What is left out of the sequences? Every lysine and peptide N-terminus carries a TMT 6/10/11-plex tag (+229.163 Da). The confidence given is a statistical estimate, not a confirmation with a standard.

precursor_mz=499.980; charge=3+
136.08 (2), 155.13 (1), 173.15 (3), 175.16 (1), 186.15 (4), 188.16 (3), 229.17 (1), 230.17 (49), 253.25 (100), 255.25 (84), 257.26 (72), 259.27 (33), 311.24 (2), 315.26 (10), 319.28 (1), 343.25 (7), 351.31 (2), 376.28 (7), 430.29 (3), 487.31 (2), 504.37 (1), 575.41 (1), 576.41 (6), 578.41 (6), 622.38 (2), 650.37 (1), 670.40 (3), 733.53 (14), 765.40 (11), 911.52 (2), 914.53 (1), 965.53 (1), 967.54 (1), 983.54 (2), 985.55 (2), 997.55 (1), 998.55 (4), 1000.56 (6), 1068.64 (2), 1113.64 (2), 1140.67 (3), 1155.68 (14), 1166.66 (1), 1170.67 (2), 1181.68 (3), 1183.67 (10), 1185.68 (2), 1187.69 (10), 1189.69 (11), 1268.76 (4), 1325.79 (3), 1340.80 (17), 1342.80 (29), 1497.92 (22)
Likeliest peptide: ISGYDKK
How sure: 90%
Mods: only the fixed ones
Molecular formula: C60[13C]12H119N12[15N]3O18
Calculated mass: 1496.9171 Da
Explained intensity: 25%
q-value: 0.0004
Species: Pisum sativum
Neutral mass: 1496.918 Da
Order taken from the database: none
Ions assigned: imm(Y) at 136.08, cleaved tag at 230.17, a1 at 315.26, b1 at 343.25, y1 at 376.28, b2 at 430.29, b3 at 487.31, a4 at 622.38, b4 at 650.37, y2 at 733.53, b5 at 765.40, y5 at 1068.64, y6 at 1155.68, prec at 1497.92

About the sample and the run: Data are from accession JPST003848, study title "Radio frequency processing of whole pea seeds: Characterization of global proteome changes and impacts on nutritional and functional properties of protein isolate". Taxonomy: Lathyrus oleraceus subsp. oleraceus. Sample conditions: material: seed protein isolate. Enzyme used for proteolysis: trypsin. Instrument used: Q Exactive.